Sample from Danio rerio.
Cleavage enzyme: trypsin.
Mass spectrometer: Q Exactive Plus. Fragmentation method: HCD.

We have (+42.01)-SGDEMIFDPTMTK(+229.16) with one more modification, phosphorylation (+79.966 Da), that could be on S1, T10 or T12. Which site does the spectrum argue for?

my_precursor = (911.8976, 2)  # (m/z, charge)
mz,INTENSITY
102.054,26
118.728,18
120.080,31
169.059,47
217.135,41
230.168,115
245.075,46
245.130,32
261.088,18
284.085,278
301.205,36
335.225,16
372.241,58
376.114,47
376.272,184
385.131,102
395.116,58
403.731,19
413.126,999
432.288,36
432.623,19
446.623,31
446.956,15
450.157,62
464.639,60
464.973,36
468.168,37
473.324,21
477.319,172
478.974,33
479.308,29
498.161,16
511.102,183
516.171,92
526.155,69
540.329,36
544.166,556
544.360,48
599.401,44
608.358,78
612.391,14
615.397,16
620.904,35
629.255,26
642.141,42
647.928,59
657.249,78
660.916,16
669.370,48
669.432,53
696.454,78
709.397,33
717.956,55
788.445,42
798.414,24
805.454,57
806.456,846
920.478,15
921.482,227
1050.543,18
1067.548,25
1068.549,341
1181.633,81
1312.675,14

The modification must be on S1, not on T10, to fit y5 at 806.456, y6 at 921.482 and y7 at 1068.549. Checked against y5 at 806.456, y6 at 921.482 and y7 at 1068.549: S1 fits, no fit for T12. With the modification at S1, the peptide reads (+42.01)-S(+79.97)GDEMIFDPTMTK(+229.16).

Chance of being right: 0.99
Annotation:
376.272 y1
477.319 y2
608.358 y3
806.456 y5
921.482 y6
1068.549 y7
1181.633 y8
1312.675 y9
511.102 b4
642.141 b5
788.445 y5-18
1050.543 y7-18
169.059 b2-98
284.085 b3-98
413.126 b4-98
544.166 b5-98
657.249 b6-98
217.135 internal MI-28
245.075 internal DE
245.130 internal MI
261.088 internal EM
376.114 internal DEM
102.054 immonium E
120.080 immonium F
230.168 tag ion